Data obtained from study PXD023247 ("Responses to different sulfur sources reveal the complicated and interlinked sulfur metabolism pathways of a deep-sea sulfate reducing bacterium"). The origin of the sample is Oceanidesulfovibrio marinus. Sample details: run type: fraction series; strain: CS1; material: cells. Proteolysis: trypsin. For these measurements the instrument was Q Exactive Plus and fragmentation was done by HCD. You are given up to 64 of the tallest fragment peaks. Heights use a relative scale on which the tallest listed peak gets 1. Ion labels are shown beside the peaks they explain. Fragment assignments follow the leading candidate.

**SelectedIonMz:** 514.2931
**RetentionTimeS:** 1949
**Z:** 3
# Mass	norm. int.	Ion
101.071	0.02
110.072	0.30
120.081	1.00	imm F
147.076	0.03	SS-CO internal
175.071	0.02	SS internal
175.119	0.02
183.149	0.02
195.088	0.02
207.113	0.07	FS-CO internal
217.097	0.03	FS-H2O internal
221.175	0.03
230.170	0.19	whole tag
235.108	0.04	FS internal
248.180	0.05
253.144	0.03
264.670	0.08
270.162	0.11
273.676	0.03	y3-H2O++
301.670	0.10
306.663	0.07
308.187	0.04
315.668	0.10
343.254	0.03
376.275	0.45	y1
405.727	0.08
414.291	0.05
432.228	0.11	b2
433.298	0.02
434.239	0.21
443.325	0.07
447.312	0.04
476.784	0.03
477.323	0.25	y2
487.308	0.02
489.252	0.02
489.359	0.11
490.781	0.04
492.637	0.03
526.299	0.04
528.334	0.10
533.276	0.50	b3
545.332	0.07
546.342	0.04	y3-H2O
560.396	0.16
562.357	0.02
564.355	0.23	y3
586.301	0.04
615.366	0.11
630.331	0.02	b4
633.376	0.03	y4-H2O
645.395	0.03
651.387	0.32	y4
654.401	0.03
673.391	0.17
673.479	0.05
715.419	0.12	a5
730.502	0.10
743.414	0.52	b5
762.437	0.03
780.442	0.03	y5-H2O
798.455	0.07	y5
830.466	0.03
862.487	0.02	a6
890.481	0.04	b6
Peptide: (+229.16)-SDTPLFSSTK(+229.16)
Estimated probability: 0.99
Other contenders: nothing close
PTMs: a TMT 6/10/11-plex tag on the N-terminus and a TMT 6/10/11-plex tag on K10; Monoisotopic mass: 1539.8550 Da; Error: +1.6 ppm; Matched intensity: 60%; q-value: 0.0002
Probably mixed in: (+229.16)-IAMQHGLAIK(+229.16), charge 3, m/z 513.99; its peaks: 414.291 is b2, 489.359 is y2, 545.332 is b3, 560.396 is y3, 673.391 is b4, 673.479 is y4, 730.502 is y5